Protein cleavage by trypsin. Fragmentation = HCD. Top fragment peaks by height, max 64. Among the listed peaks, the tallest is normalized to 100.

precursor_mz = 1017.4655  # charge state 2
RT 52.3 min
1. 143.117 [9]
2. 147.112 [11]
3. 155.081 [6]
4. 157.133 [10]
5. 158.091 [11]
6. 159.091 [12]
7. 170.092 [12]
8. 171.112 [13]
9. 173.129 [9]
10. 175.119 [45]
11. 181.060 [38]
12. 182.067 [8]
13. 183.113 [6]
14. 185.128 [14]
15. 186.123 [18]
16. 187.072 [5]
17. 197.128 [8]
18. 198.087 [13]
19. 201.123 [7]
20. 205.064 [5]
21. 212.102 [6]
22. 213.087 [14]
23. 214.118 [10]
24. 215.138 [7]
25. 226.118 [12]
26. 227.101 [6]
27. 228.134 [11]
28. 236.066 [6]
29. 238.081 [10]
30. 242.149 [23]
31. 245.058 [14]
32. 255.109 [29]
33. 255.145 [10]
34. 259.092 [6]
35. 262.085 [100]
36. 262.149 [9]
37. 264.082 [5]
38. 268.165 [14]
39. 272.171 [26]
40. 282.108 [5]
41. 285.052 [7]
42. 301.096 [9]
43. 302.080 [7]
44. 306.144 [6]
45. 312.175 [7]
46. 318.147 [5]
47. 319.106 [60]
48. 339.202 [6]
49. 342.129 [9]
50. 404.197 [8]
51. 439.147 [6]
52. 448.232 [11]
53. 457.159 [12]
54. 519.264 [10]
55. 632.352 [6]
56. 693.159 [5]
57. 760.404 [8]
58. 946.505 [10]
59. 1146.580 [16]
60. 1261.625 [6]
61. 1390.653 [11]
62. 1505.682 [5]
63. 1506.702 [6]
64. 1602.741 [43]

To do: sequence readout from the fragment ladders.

Precursor: m/z 1017.4655; charge: 2+; neutral mass: 2032.916 Da.

y series, reading in from the C-terminus, initial value water plus a proton (19.018):
y1 175.119: +156.101 = R
y2 262.149: +87.030 = S
y3 448.232: +186.083 = W
y4 519.264: +71.032 = A
y5 632.352: +113.088 = L/I
y6 760.404: +128.052 = Q
y8 946.505: +186.101 = a gap, perhaps S + V
y10 1146.580: +200.075 = a gap, perhaps A + E
y11 1261.625: +115.045 = D
y12 1390.653: +129.028 = E
y13 1505.682: +115.029 = D
y14 1602.741: +97.059 = P
From the last y ion to the whole peptide (MH+): 431.18 = a gap that this step does not resolve

b series, read from the N-terminus, beginning at a proton (1.007):
b2 262.085: +261.078 = a gap, perhaps C(+57.02) + T, or M(+15.99) + N
b3 319.106: +57.021 = G

Joining the ladders at b 319.106 and y 1602.741: 113.08 = L/I

Together the steps give {261.078}GLPDED{200.075}{186.101}QLAWSR, with each open stretch written as its mass. Read L as L or I.

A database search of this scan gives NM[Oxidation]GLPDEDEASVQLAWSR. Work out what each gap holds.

261.078 = NM[Oxidation] (calculated 261.078)
200.075 = EA (calculated 200.080)
186.101 = SV (calculated 186.100)
The whole peptide comes to 2032.916 Da, against 2032.916 measured.

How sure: 99%
Annotation: 262.085 [b2]; 319.106 [b3]; 175.119 [y1]; 1602.741 [y14]; 255.109 [b3-CH4SO]; 242.149 [internal QL]; 1146.580 [y10]; 213.087 [internal PD]; 245.058 [b2-NH3]; 268.165 [internal GLP]; 185.128 [internal LA]; 198.087 [b2-CH4SO]; 171.112 [internal GL]; 159.091 [imm W]; 457.159 [internal PDED]; 448.232 [y3]; 228.134 [internal VQ]; 158.091 [y1-NH3]; 1390.653 [y12]; 519.264 [y4]; 946.505 [y8]; 157.133 [internal LA-CO]; 342.129 [internal PDE]; 143.117 [internal GL-CO]; 301.096 [b3-H2O]; 262.149 [y2]; 760.404 [y6]; 302.080 [b3-NH3]; 632.352 [y5]; 1261.625 [y11]; 205.064 [internal M[Oxidation]G]; 318.147 [internal M[Oxidation]GL]; 1505.682 [y13]